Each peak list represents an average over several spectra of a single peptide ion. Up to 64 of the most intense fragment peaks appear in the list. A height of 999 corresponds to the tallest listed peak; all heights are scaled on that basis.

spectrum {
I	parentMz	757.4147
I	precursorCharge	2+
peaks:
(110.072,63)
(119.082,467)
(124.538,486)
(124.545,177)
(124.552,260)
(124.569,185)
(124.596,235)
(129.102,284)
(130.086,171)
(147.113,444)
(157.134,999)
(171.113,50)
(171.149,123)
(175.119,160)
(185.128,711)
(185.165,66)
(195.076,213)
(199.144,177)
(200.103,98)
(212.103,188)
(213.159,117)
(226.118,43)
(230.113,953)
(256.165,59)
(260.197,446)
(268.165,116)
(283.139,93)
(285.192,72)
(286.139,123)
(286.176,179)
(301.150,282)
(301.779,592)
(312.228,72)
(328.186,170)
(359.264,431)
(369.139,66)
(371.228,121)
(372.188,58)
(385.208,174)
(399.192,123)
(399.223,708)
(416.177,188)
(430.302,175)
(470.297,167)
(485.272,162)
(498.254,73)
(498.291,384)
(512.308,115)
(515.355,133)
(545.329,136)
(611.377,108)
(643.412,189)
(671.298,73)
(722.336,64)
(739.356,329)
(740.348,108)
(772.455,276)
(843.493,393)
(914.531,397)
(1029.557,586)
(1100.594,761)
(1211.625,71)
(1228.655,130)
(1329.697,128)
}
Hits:
1. AITQADAAEQGVVIK (very high)
Formula: C65H112N18O23
Bonds covered: 12 of 14
Organism: Escherichia coli
Annotated peaks: y1-H2O at 129.10, y1-NH3 at 130.09, y1 at 147.11, a2 at 157.13, internal VV-CO at 171.15, b2 at 185.13, internal VI-CO at 185.17, internal VV at 199.14, internal QA at 200.10, internal TQ-H2O at 212.10, internal VI at 213.16, internal TQ at 230.11, internal GVV at 256.17, y2 at 260.20, b3-H2O at 268.17, internal TQA-H2O at 283.14, b3 at 286.18, internal TQA at 301.15, internal VVI at 312.23, y3 at 359.26, internal TQAD at 416.18, b5 at 485.27, y5 at 515.36, y6 at 643.41, y7 at 772.46, y8 at 843.49, y9 at 914.53, y10 at 1029.56, y11 at 1100.59, y12-NH3 at 1211.63, y12 at 1228.66, y13 at 1329.70

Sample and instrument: The sample material stems from Escherichia coli. Which fragmentation method? HCD.